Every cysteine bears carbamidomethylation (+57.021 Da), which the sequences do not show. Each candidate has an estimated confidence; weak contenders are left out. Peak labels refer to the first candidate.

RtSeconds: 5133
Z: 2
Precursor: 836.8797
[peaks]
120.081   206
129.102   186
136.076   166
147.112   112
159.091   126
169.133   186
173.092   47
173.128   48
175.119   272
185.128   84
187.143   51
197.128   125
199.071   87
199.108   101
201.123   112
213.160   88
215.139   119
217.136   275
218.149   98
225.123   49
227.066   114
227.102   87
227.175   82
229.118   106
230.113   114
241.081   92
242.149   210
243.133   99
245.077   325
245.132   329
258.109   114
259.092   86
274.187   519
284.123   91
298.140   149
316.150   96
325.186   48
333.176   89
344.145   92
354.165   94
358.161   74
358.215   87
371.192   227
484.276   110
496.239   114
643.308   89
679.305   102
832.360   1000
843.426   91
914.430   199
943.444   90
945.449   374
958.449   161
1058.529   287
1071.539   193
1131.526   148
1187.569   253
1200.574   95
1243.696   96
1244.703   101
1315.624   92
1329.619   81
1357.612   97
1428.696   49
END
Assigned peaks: 147.11 is y1 +K | 218.15 is y2 +A | 333.18 is y3 +D | 496.24 is y4 +Y | 643.31 is y5 +F | 843.43 is y7 +SL | 958.45 is y8 +D | 1071.54 is y9 +I | 1200.57 is y10 +E | 1329.62 is y11 +E | 1428.70 is y12 +V | 245.08 is b2 +ED | 344.15 is b3 +V | 129.10 is y1-18 | 201.12 is y2-17 | 227.07 is b2-18 | 316.15 is a3 | 358.16 is VEE internal | 120.08 is imm. F | 136.08 is imm. Y
Sequence: EDVEEIDSLFYDAK (very high)
Mods: none
Calculated monoisotopic mass: 1671.7516 Da
Intensity explained: 26%
Bond coverage: 11 of 13
Protein: RuvB-like helicase (PANT1444_LOCUS12995, A0A7S0HSJ1)
Taxon: Phaeocystis antarctica
Measured neutral mass: 1671.745 Da
Order not shown by the fragments: E1-D2, S8-L9
Looks chimeric with: LMLQEILPCEGDVR (2+), giving 175.12 is y1 | 245.13 is b2 | 274.19 is y2 | 358.22 is b3 | 832.36 is y7 | 945.45 is y8 | 1058.53 is y9 | 1187.57 is y10 | 1315.62 is y11

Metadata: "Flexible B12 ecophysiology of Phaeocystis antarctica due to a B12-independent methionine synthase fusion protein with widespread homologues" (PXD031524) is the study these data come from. In terms of species, the sample is from Phaeocystis antarctica. Enzyme used for proteolysis: trypsin. Instrument for these spectra: Q Exactive.